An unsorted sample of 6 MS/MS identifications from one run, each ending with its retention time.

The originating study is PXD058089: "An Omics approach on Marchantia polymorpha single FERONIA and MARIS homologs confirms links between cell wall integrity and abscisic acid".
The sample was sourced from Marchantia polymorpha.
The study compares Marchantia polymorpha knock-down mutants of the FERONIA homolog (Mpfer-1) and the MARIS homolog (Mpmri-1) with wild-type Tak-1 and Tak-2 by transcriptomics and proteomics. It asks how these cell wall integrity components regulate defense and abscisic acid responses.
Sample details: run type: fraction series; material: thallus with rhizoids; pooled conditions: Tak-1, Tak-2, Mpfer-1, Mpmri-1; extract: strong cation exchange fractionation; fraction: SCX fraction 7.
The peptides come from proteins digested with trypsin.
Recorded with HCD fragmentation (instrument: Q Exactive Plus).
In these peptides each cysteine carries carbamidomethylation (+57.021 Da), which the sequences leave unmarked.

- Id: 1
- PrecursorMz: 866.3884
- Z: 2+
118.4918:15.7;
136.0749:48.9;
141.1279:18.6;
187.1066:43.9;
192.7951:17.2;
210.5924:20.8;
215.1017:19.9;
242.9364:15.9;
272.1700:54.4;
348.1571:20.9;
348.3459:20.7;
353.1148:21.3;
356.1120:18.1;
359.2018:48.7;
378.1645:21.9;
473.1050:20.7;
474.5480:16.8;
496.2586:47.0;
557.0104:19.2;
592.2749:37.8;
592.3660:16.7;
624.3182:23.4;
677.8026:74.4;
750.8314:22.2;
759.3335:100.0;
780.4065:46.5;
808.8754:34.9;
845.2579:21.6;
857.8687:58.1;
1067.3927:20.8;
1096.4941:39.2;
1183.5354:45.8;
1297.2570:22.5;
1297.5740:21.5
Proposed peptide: DVYGNSGSGDGVQHSPR
How sure: 99%
Peak identities:
m/z 136.0749: Imm-Y
m/z 187.1066: a2
m/z 215.1017: b2
m/z 272.1700: y2
m/z 359.2018: y3
m/z 378.1645: b3
m/z 496.2586: y4
m/z 592.2749: y12 2+
m/z 624.3182: y5
m/z 677.8026: y14 2+
m/z 750.8314: y15-NH3 2+
m/z 759.3335: y15 2+
m/z 780.4065: y7
m/z 808.8754: y16 2+
m/z 857.8687: prec-NH3 2+
m/z 1096.4941: y11
m/z 1183.5354: y12
m/z 1297.5740: y13
RT: 27.5 min

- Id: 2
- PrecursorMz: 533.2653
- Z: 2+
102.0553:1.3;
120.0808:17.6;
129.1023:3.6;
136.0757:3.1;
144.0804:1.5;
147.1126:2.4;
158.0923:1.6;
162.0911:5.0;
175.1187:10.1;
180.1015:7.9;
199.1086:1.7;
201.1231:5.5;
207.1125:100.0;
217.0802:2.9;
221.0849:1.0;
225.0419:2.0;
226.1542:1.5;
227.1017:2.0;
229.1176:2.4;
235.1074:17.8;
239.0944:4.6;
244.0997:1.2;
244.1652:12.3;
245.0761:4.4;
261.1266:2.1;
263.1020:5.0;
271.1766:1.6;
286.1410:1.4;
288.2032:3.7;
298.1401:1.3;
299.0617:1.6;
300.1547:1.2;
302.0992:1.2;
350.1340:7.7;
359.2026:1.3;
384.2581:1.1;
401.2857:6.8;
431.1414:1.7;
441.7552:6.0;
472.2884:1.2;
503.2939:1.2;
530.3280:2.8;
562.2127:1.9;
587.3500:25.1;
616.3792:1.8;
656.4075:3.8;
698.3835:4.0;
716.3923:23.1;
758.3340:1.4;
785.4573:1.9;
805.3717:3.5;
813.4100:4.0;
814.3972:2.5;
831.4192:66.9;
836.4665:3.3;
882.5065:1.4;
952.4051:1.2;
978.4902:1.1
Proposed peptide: SFDEGELLR
How sure: 99%
Peak identities:
m/z 102.0553: Imm-E
m/z 120.0808: Imm-F
m/z 158.0923: y1-NH3
m/z 175.1187: y1
m/z 207.1125: a2
m/z 217.0802: int. DE-CO
m/z 235.1074: b2
m/z 245.0761: int. DE
m/z 263.1020: int. FD
m/z 271.1766: y2-NH3
m/z 288.2032: y2
m/z 300.1547: int. GEL
m/z 302.0992: int. DEG
m/z 350.1340: b3
m/z 384.2581: y3-NH3
m/z 401.2857: y3
m/z 431.1414: int. DEGE
m/z 530.3280: y4
m/z 587.3500: y5
m/z 698.3835: y6-H2O
m/z 716.3923: y6
m/z 813.4100: y7-H2O
m/z 814.3972: y7-NH3
m/z 831.4192: y7
m/z 978.4902: y8
Looks chimeric with: LAPEAILPSR [z=2] - y3 359.2026, y4 472.2884, y6 656.4075, y8 882.5065
RT: 65.7 min

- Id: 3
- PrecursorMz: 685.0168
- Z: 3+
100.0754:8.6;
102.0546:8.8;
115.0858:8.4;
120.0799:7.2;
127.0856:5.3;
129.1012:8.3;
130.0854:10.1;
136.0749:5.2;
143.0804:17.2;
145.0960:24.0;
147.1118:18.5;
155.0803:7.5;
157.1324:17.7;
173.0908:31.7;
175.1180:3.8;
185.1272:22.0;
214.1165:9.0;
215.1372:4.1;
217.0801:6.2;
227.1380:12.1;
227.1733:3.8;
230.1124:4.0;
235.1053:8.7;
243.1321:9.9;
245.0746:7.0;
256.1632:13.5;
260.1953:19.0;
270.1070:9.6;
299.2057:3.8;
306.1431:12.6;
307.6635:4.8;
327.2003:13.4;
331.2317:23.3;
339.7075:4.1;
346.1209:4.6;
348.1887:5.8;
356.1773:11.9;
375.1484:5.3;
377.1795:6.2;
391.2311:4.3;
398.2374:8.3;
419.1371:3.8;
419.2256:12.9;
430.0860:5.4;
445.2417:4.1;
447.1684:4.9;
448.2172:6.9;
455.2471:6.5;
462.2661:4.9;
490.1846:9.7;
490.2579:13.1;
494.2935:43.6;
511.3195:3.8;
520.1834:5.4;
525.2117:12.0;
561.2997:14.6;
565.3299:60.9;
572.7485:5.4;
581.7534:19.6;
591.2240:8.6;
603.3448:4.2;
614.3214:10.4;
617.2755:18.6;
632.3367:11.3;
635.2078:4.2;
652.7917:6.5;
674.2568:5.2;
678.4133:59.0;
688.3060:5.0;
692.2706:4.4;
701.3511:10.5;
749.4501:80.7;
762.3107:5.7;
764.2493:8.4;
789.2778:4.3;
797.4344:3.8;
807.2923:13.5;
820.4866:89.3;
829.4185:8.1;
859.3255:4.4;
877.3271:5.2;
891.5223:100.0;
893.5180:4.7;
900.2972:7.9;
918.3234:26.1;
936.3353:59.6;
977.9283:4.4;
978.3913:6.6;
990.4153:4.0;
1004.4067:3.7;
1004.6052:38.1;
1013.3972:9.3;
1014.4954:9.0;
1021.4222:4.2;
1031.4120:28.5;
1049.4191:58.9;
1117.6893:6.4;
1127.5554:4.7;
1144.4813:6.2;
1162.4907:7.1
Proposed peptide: ATDSDTTDEILAAAIAYALK
How sure: 99%
Peak identities:
m/z 102.0546: Imm-E
m/z 115.0858: int. AA-CO
m/z 129.1012: y1-H2O
m/z 130.0854: y1-NH3
m/z 136.0749: Imm-Y
m/z 143.0804: int. AA
m/z 145.0960: a2
m/z 147.1118: y1
m/z 155.0803: b2-H2O
m/z 157.1324: int. LA-CO
m/z 173.0908: b2
m/z 185.1272: int. LA
m/z 214.1165: int. AAA
m/z 215.1372: int. EI-CO
m/z 217.0801: int. TD
m/z 227.1733: int. IL
m/z 235.1053: int. AY
m/z 243.1321: int. EI
m/z 245.0746: int. DE
m/z 256.1632: int. LAA
m/z 260.1953: y2
m/z 270.1070: b3-H2O
m/z 306.1431: int. AYA
m/z 327.2003: int. LAAA
m/z 331.2317: y3
m/z 339.7075: y6 2+
m/z 346.1209: int. TDE
m/z 348.1887: int. IAY
m/z 375.1484: b4
m/z 419.1371: int. TDSD
m/z 419.2256: int. AIAY
m/z 447.1684: int. TTDE
m/z 494.2935: y4
m/z 565.3299: y5
m/z 591.2240: b6
m/z 674.2568: b7-H2O
m/z 678.4133: y6
m/z 692.2706: b7
m/z 749.4501: y7
m/z 789.2778: b8-H2O
m/z 807.2923: b8
m/z 820.4866: y8
m/z 891.5223: y9
m/z 918.3234: b9-H2O
m/z 936.3353: b9
m/z 1004.6052: y10
m/z 1021.4222: a10
m/z 1031.4120: b10-H2O
m/z 1049.4191: b10
m/z 1117.6893: y11
m/z 1144.4813: b11-H2O
RT: 99.7 min

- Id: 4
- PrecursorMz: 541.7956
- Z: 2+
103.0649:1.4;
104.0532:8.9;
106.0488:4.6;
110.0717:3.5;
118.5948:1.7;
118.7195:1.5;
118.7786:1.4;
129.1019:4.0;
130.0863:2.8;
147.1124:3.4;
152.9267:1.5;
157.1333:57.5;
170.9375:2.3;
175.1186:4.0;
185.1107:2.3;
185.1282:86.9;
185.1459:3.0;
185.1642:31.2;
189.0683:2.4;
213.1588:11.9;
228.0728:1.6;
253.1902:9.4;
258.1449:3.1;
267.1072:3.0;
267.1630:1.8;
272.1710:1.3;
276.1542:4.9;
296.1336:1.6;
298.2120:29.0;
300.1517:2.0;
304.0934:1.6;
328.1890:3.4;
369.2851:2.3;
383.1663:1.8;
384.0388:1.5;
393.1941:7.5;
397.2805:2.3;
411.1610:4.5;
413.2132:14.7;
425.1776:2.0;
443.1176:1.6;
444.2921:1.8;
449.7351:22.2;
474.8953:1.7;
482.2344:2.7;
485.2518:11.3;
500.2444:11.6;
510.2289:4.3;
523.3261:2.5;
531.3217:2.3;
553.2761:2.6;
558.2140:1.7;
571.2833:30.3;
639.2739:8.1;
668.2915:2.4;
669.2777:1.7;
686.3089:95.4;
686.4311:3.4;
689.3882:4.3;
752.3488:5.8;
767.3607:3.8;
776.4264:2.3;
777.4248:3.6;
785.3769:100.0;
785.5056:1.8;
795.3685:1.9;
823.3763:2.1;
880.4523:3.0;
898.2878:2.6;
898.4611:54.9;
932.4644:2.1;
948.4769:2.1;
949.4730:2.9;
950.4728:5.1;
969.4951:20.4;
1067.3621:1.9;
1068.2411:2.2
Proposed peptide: LAIVDASHEK
How sure: 99%
Peak identities:
m/z 110.0717: Imm-H
m/z 129.1019: y1-H2O
m/z 130.0863: y1-NH3
m/z 147.1124: y1
m/z 157.1333: a2
m/z 185.1282: b2
m/z 185.1642: int. IV-CO
m/z 213.1588: int. IV
m/z 258.1449: y2-H2O
m/z 267.1072: int. HE
m/z 276.1542: y2
m/z 296.1336: int. ASH
m/z 298.2120: b3
m/z 369.2851: a4
m/z 393.1941: y7 2+
m/z 397.2805: b4
m/z 411.1610: int. DASH
m/z 413.2132: y3
m/z 425.1776: int. ASHE
m/z 449.7351: y8 2+
m/z 482.2344: y4-H2O
m/z 485.2518: y9 2+
m/z 500.2444: y4
m/z 553.2761: y5-H2O
m/z 571.2833: y5
m/z 669.2777: y6-NH3
m/z 686.3089: y6
m/z 767.3607: y7-H2O
m/z 785.3769: y7
m/z 880.4523: y8-H2O
m/z 898.4611: y8
m/z 969.4951: y9
Looks chimeric with: MGDSGTSGVLR [z=2] - y1 175.1186, b2 189.0683, b3 304.0934, y4 444.2921, y5 531.3217, y7 689.3882, y8 776.4264, y10 948.4769
RT: 33.1 min

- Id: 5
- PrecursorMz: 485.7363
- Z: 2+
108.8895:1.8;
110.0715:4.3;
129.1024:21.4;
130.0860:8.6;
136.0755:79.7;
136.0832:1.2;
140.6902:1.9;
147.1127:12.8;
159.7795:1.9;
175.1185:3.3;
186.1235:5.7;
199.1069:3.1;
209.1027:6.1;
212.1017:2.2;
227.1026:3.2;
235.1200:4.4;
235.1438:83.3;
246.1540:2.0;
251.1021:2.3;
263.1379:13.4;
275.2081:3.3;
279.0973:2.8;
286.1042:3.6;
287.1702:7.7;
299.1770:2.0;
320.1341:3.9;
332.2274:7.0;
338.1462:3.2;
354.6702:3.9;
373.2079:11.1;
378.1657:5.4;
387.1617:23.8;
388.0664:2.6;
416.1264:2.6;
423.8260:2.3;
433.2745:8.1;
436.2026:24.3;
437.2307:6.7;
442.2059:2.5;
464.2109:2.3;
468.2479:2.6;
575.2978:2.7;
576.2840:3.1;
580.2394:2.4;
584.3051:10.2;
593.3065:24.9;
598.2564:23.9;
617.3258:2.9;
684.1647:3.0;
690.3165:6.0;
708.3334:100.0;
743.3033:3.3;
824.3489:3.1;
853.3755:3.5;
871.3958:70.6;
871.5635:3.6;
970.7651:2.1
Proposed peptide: VYDCTGKK
How sure: 99%
Peak identities:
m/z 129.1024: y1-H2O
m/z 130.0860: y1-NH3
m/z 136.0755: Imm-Y
m/z 147.1127: y1
m/z 186.1235: int. GK
m/z 235.1438: a2
m/z 251.1021: int. YD-CO
m/z 263.1379: b2
m/z 275.2081: y2
m/z 279.0973: int. YD
m/z 287.1702: int. TGK
m/z 332.2274: y3
m/z 354.6702: y6 2+
m/z 378.1657: b3
m/z 433.2745: y4
m/z 436.2026: y7 2+
m/z 575.2978: y5-H2O
m/z 576.2840: y5-NH3
m/z 593.3065: y5
m/z 690.3165: y6-H2O
m/z 708.3334: y6
m/z 871.3958: y7
RT: 3.6 min

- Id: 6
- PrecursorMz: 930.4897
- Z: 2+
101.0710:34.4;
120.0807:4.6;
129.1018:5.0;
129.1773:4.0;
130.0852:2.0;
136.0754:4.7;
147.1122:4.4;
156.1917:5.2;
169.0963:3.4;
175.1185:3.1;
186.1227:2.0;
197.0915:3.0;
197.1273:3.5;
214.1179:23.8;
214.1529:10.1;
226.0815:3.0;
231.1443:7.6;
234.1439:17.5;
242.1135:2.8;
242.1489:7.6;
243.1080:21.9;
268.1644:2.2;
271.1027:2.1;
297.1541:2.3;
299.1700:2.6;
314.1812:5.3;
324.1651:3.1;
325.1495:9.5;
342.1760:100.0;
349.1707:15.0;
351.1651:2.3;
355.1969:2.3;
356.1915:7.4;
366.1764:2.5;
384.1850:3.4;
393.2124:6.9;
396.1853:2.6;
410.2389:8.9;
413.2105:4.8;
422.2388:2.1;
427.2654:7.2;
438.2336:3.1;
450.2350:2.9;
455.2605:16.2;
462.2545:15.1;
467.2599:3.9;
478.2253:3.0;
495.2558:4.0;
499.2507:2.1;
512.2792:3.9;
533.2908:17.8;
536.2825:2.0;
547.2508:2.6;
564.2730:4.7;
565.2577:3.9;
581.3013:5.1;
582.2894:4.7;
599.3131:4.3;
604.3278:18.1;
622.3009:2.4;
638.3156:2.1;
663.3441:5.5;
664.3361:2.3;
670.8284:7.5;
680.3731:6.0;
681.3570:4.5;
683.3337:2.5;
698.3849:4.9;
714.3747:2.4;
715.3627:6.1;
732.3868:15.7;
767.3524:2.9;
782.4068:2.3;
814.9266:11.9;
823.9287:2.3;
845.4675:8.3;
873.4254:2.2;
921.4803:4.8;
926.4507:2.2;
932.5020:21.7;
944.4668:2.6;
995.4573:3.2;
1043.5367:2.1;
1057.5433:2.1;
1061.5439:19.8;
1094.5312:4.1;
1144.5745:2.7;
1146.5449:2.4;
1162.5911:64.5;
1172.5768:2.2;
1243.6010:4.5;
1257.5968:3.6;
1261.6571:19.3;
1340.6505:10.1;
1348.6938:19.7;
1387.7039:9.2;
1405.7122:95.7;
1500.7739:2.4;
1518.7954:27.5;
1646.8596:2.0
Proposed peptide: VNQIGSVTESIQAALDSK
How sure: 98%
Peak identities:
m/z 101.0710: Imm-Q
m/z 129.1018: y1-H2O
m/z 130.0852: y1-NH3
m/z 147.1122: y1
m/z 186.1227: a2
m/z 197.0915: b2-NH3
m/z 214.1179: b2
m/z 214.1529: int. QI-CO
m/z 234.1439: y2
m/z 242.1489: int. QI
m/z 243.1080: int. NQ
m/z 299.1700: int. QIG
m/z 314.1812: a3
m/z 324.1651: b3-H2O
m/z 325.1495: b3-NH3
m/z 342.1760: b3
m/z 349.1707: y3
m/z 356.1915: int. NQI
m/z 413.2105: int. NQIG
m/z 427.2654: a4
m/z 438.2336: b4-NH3
m/z 455.2605: b4
m/z 462.2545: y4
m/z 495.2558: b5-NH3
m/z 512.2792: b5
m/z 533.2908: y5
m/z 581.3013: b6-H2O
m/z 582.2894: b6-NH3
m/z 599.3131: b6
m/z 604.3278: y6
m/z 680.3731: b7-H2O
m/z 681.3570: b7-NH3
m/z 698.3849: b7
m/z 714.3747: y7-H2O
m/z 715.3627: y7-NH3
m/z 732.3868: y7
m/z 782.4068: b8-NH3
m/z 814.9266: y16-H2O 2+
m/z 823.9287: y16 2+
m/z 845.4675: y8
m/z 921.4803: prec-H2O 2+
m/z 932.5020: y9
m/z 1043.5367: y10-H2O
m/z 1061.5439: y10
m/z 1144.5745: y11-H2O
m/z 1162.5911: y11
m/z 1261.6571: y12
m/z 1348.6938: y13
m/z 1387.7039: y14-H2O
m/z 1405.7122: y14
m/z 1500.7739: y15-H2O
m/z 1518.7954: y15
m/z 1646.8596: y16
RT: 87.3 min